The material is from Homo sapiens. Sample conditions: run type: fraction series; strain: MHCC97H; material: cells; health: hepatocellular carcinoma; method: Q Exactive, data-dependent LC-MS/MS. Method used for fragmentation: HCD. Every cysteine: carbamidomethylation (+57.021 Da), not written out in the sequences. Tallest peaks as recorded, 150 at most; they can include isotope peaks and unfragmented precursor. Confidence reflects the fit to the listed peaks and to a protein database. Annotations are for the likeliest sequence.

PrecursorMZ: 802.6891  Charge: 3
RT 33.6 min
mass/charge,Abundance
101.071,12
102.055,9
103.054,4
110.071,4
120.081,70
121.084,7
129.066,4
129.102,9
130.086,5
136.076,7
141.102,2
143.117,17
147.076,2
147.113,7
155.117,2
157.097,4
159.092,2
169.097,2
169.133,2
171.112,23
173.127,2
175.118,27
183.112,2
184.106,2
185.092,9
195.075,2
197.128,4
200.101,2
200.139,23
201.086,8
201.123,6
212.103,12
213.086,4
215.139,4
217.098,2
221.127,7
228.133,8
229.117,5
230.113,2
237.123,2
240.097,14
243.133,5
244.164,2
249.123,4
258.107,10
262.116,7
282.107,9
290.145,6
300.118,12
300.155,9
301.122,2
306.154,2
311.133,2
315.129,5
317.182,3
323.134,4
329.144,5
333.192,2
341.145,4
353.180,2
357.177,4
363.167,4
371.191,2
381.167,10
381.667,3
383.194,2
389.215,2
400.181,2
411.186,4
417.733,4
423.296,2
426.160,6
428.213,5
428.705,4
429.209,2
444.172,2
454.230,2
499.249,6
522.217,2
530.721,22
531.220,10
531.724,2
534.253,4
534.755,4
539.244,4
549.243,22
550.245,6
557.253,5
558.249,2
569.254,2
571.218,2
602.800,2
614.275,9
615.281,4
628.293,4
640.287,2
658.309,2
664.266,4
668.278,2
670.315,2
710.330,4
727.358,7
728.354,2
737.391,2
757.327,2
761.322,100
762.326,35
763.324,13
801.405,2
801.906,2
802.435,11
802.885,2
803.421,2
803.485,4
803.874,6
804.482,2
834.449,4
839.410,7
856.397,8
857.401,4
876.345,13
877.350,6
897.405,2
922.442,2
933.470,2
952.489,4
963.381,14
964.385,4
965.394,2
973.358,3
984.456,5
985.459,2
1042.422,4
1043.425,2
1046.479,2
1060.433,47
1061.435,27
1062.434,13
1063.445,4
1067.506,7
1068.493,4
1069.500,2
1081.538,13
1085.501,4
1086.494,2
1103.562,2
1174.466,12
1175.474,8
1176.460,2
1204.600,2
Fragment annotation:
175.118 y1 +R
290.145 y2 +D
389.215 y3 +V
549.243 y4 +C
664.266 y5 +D
761.322 y6 +P
381.167 y6^2+
876.345 y7 +D
963.381 y8 +S
1060.433 y9 +P
530.721 y9^2+
1174.466 y10 +N
171.112 b2 +VA
300.155 b3 +E
428.213 b4 +Q
499.249 b5 +A
614.275 b6 +D
727.358 b7 +L
856.397 b8 +E
984.456 b9 +Q
1085.501 b10 +T
1042.422 y9-18
411.186 b4-17
710.330 b7-17
1067.506 b10-18
1068.493 b10-17
143.117 a2
157.097 internal-PS-28
184.106 internal-NP-28
185.092 internal-PS
200.101 internal-QA
201.086 internal-AE
201.123 internal-DL-28
212.103 internal-NP
213.086 internal-DP
215.139 internal-LE-28
221.127 internal-TF-28
229.117 internal-DL
230.113 internal-QT
240.097 internal-EQ-18
243.133 internal-LE
249.123 internal-TF
258.107 internal-EQ
262.116 internal-FN
282.107 internal-PSD-18
300.118 internal-PSD
311.133 internal-AEQ-18
315.129 internal-QAD
329.144 internal-AEQ
353.180 internal-LEQ-18
363.167 internal-TFN
371.191 internal-LEQ
400.181 internal-AEQA
444.172 internal-EQAD
101.071 imm. Q
102.055 imm. E
120.081 imm. F
121.084 imm. F isotope
301.122 internal-PSD isotope
381.667 y6^2+ isotope
531.220 y9^2+ isotope
531.724 y9^2+ 2nd isotope
550.245 y4 isotope
615.281 b6 isotope
762.326 y6 isotope
763.324 y6 2nd isotope
857.401 b8 isotope
877.350 y7 isotope
964.385 y8 isotope
965.394 y8 2nd isotope
985.459 b9 isotope
1043.425 y9-18 isotope
1061.435 y9 isotope
1062.434 y9 2nd isotope
1063.445 y9 3rd isotope
1069.500 b10-17 isotope
1175.474 y10 isotope
Candidate sequences:
- VAEQADLEQTFNPSDPDCVDR (high)
Modifications: only the fixed ones; Formula: C99H152N28O40S; Theoretical neutral mass: 2405.0441 Da; Protein: Apoptosis inhibitor 5 (API5, Q9BZZ5); Residues: 217-237; Species: Homo sapiens; Measured neutral mass: 2405.045 Da